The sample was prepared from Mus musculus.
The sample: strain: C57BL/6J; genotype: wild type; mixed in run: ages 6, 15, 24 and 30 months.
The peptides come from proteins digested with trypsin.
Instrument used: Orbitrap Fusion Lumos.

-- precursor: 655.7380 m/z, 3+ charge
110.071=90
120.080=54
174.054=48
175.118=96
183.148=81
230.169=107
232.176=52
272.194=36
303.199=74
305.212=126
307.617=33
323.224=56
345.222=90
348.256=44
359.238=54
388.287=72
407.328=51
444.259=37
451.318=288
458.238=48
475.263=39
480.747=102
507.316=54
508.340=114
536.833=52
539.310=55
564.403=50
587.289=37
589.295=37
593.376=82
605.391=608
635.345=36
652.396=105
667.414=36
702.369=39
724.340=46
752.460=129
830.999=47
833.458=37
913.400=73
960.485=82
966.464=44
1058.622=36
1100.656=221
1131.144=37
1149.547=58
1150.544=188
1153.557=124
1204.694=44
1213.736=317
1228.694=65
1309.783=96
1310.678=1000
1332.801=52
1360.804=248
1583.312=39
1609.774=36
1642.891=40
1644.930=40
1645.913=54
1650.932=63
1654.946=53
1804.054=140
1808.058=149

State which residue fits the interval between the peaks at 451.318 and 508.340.
gap=57.022; residue=glycine (G); residue mass=57.021

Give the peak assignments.
- y3, 605.391
- b5, 1213.736
- y1, 451.318
- b6, 1360.804
- b4, 1100.656
- y4, 752.460
- intact tag, 305.212
- y2, 508.340
- y3^2+, 303.199
- y8, 1228.694
- imm F, 120.080
- b3^2+, 507.316

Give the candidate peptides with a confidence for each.
(tmtpro)-K(tmtpro)FESLFPGK(tmtpro) (99%)

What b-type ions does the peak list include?
b3, b4, b5 and b6.

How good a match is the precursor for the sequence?
Using the theoretical m/z of 655.7378, one obtains an error of +0.3 ppm.

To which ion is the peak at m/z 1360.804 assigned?
The peak at m/z 1360.804 comes from b6, that is, the first 6 residues (KFESLF), charge 1+.

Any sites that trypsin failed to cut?
1 missed: after K1.